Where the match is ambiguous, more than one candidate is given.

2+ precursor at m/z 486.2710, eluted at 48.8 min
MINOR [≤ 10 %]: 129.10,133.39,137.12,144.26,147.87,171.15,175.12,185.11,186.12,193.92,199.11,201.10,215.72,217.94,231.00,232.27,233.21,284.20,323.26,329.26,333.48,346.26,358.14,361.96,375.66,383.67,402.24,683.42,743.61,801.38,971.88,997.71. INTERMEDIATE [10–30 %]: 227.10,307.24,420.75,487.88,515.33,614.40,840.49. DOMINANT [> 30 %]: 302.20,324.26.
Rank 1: MPEVLAGVR
Confidence in the match: confident, 99%
Formula: C42H74N12O12S
Theoretical neutral mass: 970.5270 Da
Mass error: +0.5 ppm
Bond coverage: 5 of 8
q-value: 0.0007
Measured neutral mass: 970.527 Da
Order taken from the database: P2-E3, A6-V8
Explained peaks:
175.12 → y1
201.10 → a2
284.20 → internal-VLA
358.14 → b3
402.24 → y4
420.75 → y8++
515.33 → y5
614.40 → y6
840.49 → y8

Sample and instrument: Source species: Candidatus Thiodictyon syntrophicum str. Cad16. The proteins were cleaved with trypsin. Instrument and fragmentation method: Q Exactive, HCD.